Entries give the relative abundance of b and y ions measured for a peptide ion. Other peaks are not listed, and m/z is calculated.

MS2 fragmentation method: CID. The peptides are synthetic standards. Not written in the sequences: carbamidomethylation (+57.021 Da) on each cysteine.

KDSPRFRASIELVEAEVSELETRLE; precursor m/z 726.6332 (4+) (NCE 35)
209.126/1% [y3^2+]
244.129/2% [b2]
244.466/2% [b6^3+]
261.145/59% [y2]
296.500/2% [b7^3+]
320.179/1% [b8^3+]
324.172/2% [y5^2+]
331.161/1% [b3]
349.189/1% [b9^3+]
366.195/1% [b6^2+]
380.714/5% [y6^2+]
386.884/5% [b10^3+]
417.246/52% [y3]
428.214/2% [b4]
444.246/2% [b7^2+]
445.235/4% [y7^2+]
467.593/4% [b12^3+]
479.764/6% [b8^2+]
488.751/7% [y8^2+]
518.293/64% [y4]
523.281/3% [b9^2+]
538.285/7% [y9^2+]
543.630/3% [b14^3+]
567.309/14% [b15^3+]
584.315/3% [b5]
602.806/5% [y10^2+]
610.323/45% [b16^3+]
638.325/8% [y11^2+]
647.336/92% [y5]
672.357/89% [b18^3+]
715.371/98% [b19^3+]
731.383/1% [b6]
750.420/8% [b13^2+]
752.380/2% [y13^2+]
753.066/100% [b20^3+]
760.420/48% [y6]
774.073/4% [y20^3+]
808.923/3% [y14^2+]
814.941/11% [b14^2+]
850.460/10% [b15^2+]
858.457/6% [y22^3+]
873.444/5% [y15^2+]
887.468/6% [y23^3+]
887.485/6% [b7]
889.463/15% [y7]
914.981/67% [b16^2+]
925.810/10% [y24^3+]
958.522/37% [b8]
964.515/52% [b17^2+]
973.502/5% [y17^2+]
976.495/29% [y8]
1008.031/9% [b18^2+]
1045.554/1% [b9]
1072.553/31% [b19^2+]
1075.563/2% [y9]
1158.638/2% [b10]
1160.605/1% [y20^2+]
1193.616/4% [b21^2+]
1204.606/2% [y10]
1238.656/1% [y21^2+]
1244.140/1% [b22^2+]
1275.643/1% [y11]
1287.680/1% [b11]
1330.698/1% [y23^2+]
1378.733/1% [b24^2+]
1400.765/1% [b12]
1404.685/1% [y12]
1499.833/1% [b13]
1503.754/1% [y13]
1616.838/1% [y14]

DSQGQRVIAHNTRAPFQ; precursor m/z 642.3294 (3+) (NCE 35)
203.066/1% [b2]
294.145/2% [y2]
331.125/1% [b3]
336.657/2% [b6^2+]
360.195/1% [y6^2+]
386.191/4% [b7^2+]
388.146/1% [b4]
391.198/7% [y3]
417.217/1% [y7^2+]
442.733/4% [b8^2+]
462.235/6% [y4]
478.251/7% [b9^2+]
485.746/37% [y8^2+]
516.205/1% [b5]
521.265/11% [y9^2+]
546.781/23% [b10^2+]
577.807/5% [y10^2+]
603.802/50% [b11^2+]
618.336/9% [y5]
627.341/17% [y11^2+]
654.326/2% [b12^2+]
672.306/6% [b6]
705.392/7% [y12^2+]
719.383/37% [y6]
732.377/19% [b13^2+]
767.895/25% [b14^2+]
769.421/10% [y13^2+]
771.374/14% [b7]
797.932/50% [y14^2+]
816.422/12% [b15^2+]
833.426/77% [y7]
861.961/13% [y15^2+]
884.458/19% [b8]
889.956/100% [b16^2+]
905.477/1% [y16^2+]
955.496/43% [b9]
970.485/15% [y8]
1041.522/14% [y9]
1092.554/2% [b10]
1154.607/1% [y10]
1206.597/1% [b11]
1307.645/1% [b12]

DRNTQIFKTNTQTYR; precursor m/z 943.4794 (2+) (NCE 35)
272.135/1% [b2]
338.182/1% [y2]
386.178/1% [b3]
438.222/1% [b7^2+]
439.230/1% [y3]
442.217/1% [y7^2+]
487.226/1% [b4]
502.270/1% [b8^2+]
506.265/1% [y8^2+]
552.793/1% [b9^2+]
567.289/1% [y4]
615.284/3% [b5]
636.341/1% [y10^2+]
660.339/1% [b11^2+]
668.336/3% [y5]
700.370/4% [y11^2+]
724.368/1% [b12^2+]
728.369/4% [b6]
750.894/1% [y12^2+]
774.892/1% [b13^2+]
782.379/4% [y6]
807.915/3% [y13^2+]
856.424/4% [b14^2+]
875.437/5% [b7]
883.427/9% [y7]
885.966/100% [y14^2+]
1003.532/5% [b8]
1011.522/6% [y8]
1104.580/1% [b9]
1158.590/12% [y9]
1218.623/2% [b10]
1271.674/5% [y10]
1319.670/1% [b11]
1399.733/2% [y11]
1447.729/1% [b12]
1500.781/3% [y12]
1548.776/1% [b13]
1614.823/5% [y13]
1711.840/3% [b14]

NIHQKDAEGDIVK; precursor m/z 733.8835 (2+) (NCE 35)
228.134/1% [b2]
246.181/6% [y2]
359.265/14% [y3]
365.193/16% [b3]
366.200/4% [y7^2+]
404.209/1% [b7^2+]
474.292/3% [y4]
493.252/18% [b4]
497.241/6% [b9^2+]
531.314/31% [y5]
551.791/3% [y10^2+]
554.755/16% [b10^2+]
611.297/27% [b11^2+]
620.320/100% [y11^2+]
660.356/23% [y6]
660.831/23% [b12^2+]
676.862/14% [y12^2+]
731.393/1% [y7]
736.374/1% [b6]
807.411/5% [b7]
846.420/32% [y8]
936.453/16% [b8]
974.515/41% [y9]
993.475/3% [b9]
1102.574/28% [y10]
1108.502/16% [b10]
1221.586/13% [b11]
1239.633/14% [y11]
1320.654/11% [b12]

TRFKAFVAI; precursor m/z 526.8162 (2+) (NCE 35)
203.139/14% [y2]
258.156/12% [b2]
267.163/1% [b4^2+]
302.207/5% [y3]
302.682/5% [b5^2+]
324.708/2% [y6^2+]
376.216/8% [b6^2+]
398.242/24% [y7^2+]
405.224/5% [b3]
425.750/84% [b7^2+]
449.276/2% [y4]
461.269/100% [b8^2+]
476.292/1% [y8^2+]
520.313/1% [y5]
533.319/21% [b4]
604.357/29% [b5]
648.408/1% [y6]
751.425/26% [b6]
795.476/6% [y7]
850.493/42% [b7]
921.531/4% [b8]

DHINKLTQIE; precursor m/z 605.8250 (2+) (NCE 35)
253.093/12% [b2]
261.145/15% [y2]
361.203/1% [b6^2+]
366.177/12% [b3]
366.219/12% [y6^2+]
389.203/5% [y3]
411.727/3% [b7^2+]
423.240/1% [y7^2+]
475.756/19% [b8^2+]
480.220/7% [b4]
490.251/16% [y4]
532.298/100% [b9^2+]
548.311/31% [y9^2+]
608.315/1% [b5]
721.399/14% [b6]
731.430/6% [y6]
822.447/12% [b7]
845.473/38% [y7]
950.505/24% [b8]
958.557/27% [y8]
1063.589/8% [b9]
1095.616/1% [y9]

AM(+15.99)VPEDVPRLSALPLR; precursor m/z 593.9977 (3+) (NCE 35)
175.119/1% [y1]
219.080/8% [b2]
288.203/1% [y2]
318.148/9% [b3]
328.708/1% [y6^2+]
385.250/1% [y7^2+]
385.256/1% [y3]
415.201/1% [b4]
463.301/1% [y8^2+]
498.340/1% [y4]
506.250/1% [b9^2+]
511.827/2% [y9^2+]
544.244/1% [b5]
561.361/6% [y10^2+]
569.377/1% [y5]
606.308/1% [b11^2+]
618.875/1% [y11^2+]
641.827/1% [b12^2+]
656.409/1% [y6]
659.271/1% [b6]
683.396/1% [y12^2+]
698.369/1% [b13^2+]
731.922/100% [y13^2+]
758.339/1% [b7]
769.493/1% [y7]
781.457/33% [y14^2+]
803.437/1% [b15^2+]
854.974/1% [y15^2+]
855.392/1% [b8]
1011.493/1% [b9]
1022.647/1% [y9]
1211.609/1% [b11]
1395.730/1% [b13]

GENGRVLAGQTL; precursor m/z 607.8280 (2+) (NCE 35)
187.071/2% [b2]
233.150/24% [y2]
301.114/1% [b3]
307.156/1% [b6^2+]
358.136/7% [b4]
361.208/4% [y3]
363.698/1% [b7^2+]
399.217/1% [b8^2+]
418.230/11% [y4]
427.728/2% [b9^2+]
429.264/1% [y8^2+]
489.267/33% [y5]
491.757/15% [b10^2+]
514.237/9% [b5]
514.796/11% [y10^2+]
542.281/91% [b11^2+]
579.317/1% [y11^2+]
613.305/10% [b6]
701.419/5% [y7]
726.389/76% [b7]
797.426/100% [b8]
854.448/13% [b9]
857.520/1% [y8]
914.542/3% [y9]
982.506/47% [b10]
1028.585/2% [y10]
1083.554/1% [b11]

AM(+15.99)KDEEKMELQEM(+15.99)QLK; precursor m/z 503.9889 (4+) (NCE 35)
147.113/4% [y1]
194.631/1% [y3^2+]
219.080/2% [b2]
260.197/6% [y2]
268.149/2% [y4^2+]
283.465/3% [b7^3+]
296.126/5% [b5^2+]
327.146/1% [b8^3+]
332.670/5% [y5^2+]
360.647/11% [b6^2+]
370.160/24% [b9^3+]
388.255/17% [y3]
396.700/13% [y6^2+]
407.855/21% [b10^3+]
424.695/2% [b7^2+]
431.890/1% [y10^3+]
450.541/100% [b11^3+]
453.242/3% [y7^2+]
462.202/2% [b4]
490.215/5% [b8^2+]
493.555/22% [b12^3+]
517.918/1% [y12^3+]
535.291/28% [y4]
542.567/16% [b13^3+]
554.736/25% [b9^2+]
556.260/3% [y13^3+]
583.283/2% [y9^2+]
585.253/14% [b14^3+]
591.244/6% [b5]
598.959/4% [y14^3+]
611.278/61% [b10^2+]
622.948/16% [b15^3+]
647.331/10% [y10^2+]
664.333/80% [y5]
675.307/23% [b11^2+]
720.287/5% [b6]
739.829/6% [b12^2+]
776.373/6% [y12^2+]
792.392/6% [y6]
848.382/1% [b7]
877.376/22% [b14^2+]
905.476/1% [y7]
1349.608/1% [b11]

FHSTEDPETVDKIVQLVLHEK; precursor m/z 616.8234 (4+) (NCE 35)
207.111/1% [y3^2+]
209.127/1% [y5^3+]
263.653/2% [y4^2+]
276.155/2% [y2]
285.135/18% [b2]
313.187/2% [y5^2+]
322.531/1% [y8^3+]
359.146/4% [b6^2+]
360.225/2% [y9^3+]
369.729/2% [y6^2+]
372.167/11% [b3]
402.924/4% [y10^3+]
407.672/4% [b7^2+]
413.214/6% [y3]
441.266/5% [y11^3+]
472.193/9% [b8^2+]
473.214/1% [b4]
474.289/2% [y12^3+]
483.293/2% [y8^2+]
500.572/2% [b13^3+]
507.971/13% [y13^3+]
522.717/9% [b9^2+]
526.298/19% [y4]
533.595/3% [b14^3+]
550.986/3% [y14^3+]
572.251/6% [b10^2+]
576.281/1% [b15^3+]
583.337/100% [y15^3+]
602.257/13% [b5]
603.882/18% [y10^2+]
625.367/15% [y5]
629.765/1% [b11^2+]
661.396/15% [y11^2+]
664.693/4% [y17^3+]
693.812/4% [b12^2+]
698.376/6% [y18^3+]
710.930/28% [y12^2+]
717.284/53% [b6]
727.386/53% [y19^3+]
730.379/7% [b19^3+]
738.451/16% [y6]
750.354/12% [b13^2+]
761.454/50% [y13^2+]
773.394/4% [b20^3+]
799.888/7% [b14^2+]
814.337/4% [b7]
825.975/9% [y14^2+]
863.918/19% [b15^2+]
866.509/7% [y7]
874.501/10% [y15^2+]
920.460/8% [b16^2+]
932.015/4% [y16^2+]
943.379/9% [b8]
965.578/3% [y8]
969.994/4% [b17^2+]
996.536/4% [y17^2+]
1026.536/3% [b18^2+]
1044.427/2% [b9]
1047.060/1% [y18^2+]
1078.662/1% [y9]
1095.066/1% [b19^2+]
1143.495/1% [b10]
1258.522/1% [b11]

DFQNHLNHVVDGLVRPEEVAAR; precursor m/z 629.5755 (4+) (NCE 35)
175.119/1% [y1]
246.156/1% [y2]
263.103/1% [b2]
317.193/1% [y3]
336.155/1% [b8^3+]
369.177/1% [b9^3+]
378.177/1% [b6^2+]
380.556/1% [y10^3+]
386.203/1% [y7^2+]
391.161/1% [b3]
399.563/1% [y11^3+]
402.200/1% [b10^3+]
416.262/2% [y4]
435.199/1% [b7^2+]
440.542/1% [b11^3+]
459.550/1% [b12^3+]
464.254/1% [y8^2+]
497.244/1% [b13^3+]
503.728/19% [b8^2+]
503.951/19% [y14^3+]
505.204/1% [b4]
513.788/3% [y9^2+]
545.304/5% [y5]
549.637/6% [y15^3+]
553.262/18% [b9^2+]
570.330/3% [y10^2+]
582.301/2% [b15^3+]
587.652/4% [y16^3+]
598.841/32% [y11^2+]
602.797/12% [b10^2+]
614.652/3% [b16^3+]
625.346/1% [y17^3+]
642.263/1% [b5]
656.354/34% [y12^2+]
657.666/6% [b17^3+]
660.310/8% [b11^2+]
674.347/1% [y6]
688.821/1% [b12^2+]
700.680/1% [b18^3+]
705.889/100% [y13^2+]
745.363/1% [b13^2+]
755.423/19% [y14^2+]
757.382/2% [b20^3+]
771.400/2% [y7]
794.897/1% [b14^2+]
800.756/1% [y21^3+]
823.952/1% [y15^2+]
869.390/4% [b7]
872.948/1% [b15^2+]
921.474/1% [b16^2+]
937.516/1% [y17^2+]
985.995/1% [b17^2+]
1006.449/5% [b8]
1026.569/1% [y9]
1100.051/1% [b19^2+]
1105.517/1% [b9]
1127.096/1% [y20^2+]
1135.569/1% [b20^2+]
1196.675/1% [y11]
1200.630/1% [y21^2+]
1204.586/1% [b10]

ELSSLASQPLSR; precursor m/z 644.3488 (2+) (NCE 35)
243.134/2% [b2]
262.151/5% [y2]
330.166/1% [b3]
344.193/1% [y6^2+]
375.235/1% [y3]
417.198/2% [b4]
436.253/1% [y8^2+]
472.288/100% [y4]
479.769/1% [y9^2+]
523.285/5% [y10^2+]
530.282/15% [b5]
579.828/1% [y11^2+]
600.346/27% [y5]
601.319/22% [b6]
687.378/70% [y6]
688.351/24% [b7]
758.416/76% [y7]
816.410/26% [b8]
871.500/10% [y8]
913.463/1% [b9]
958.532/8% [y9]
1026.547/3% [b10]
1045.564/12% [y10]
1113.579/2% [b11]
1158.648/1% [y11]

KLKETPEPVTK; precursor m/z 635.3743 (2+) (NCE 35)
242.186/15% [b2]
248.160/23% [y2]
287.166/1% [y5^2+]
347.229/1% [y3]
349.216/1% [b6^2+]
370.281/17% [b3]
386.216/1% [y7^2+]
444.282/77% [y4]
462.263/3% [b8^2+]
499.324/10% [b4]
511.798/6% [b9^2+]
514.785/54% [y9^2+]
562.322/26% [b10^2+]
571.327/100% [y10^2+]
573.324/4% [y5]
600.372/24% [b5]
670.377/64% [y6]
697.424/3% [b6]
771.425/60% [y7]
826.467/61% [b7]
900.467/63% [y8]
923.520/2% [b8]
1022.588/42% [b9]
1028.562/44% [y9]
1123.636/18% [b10]
1141.646/27% [y10]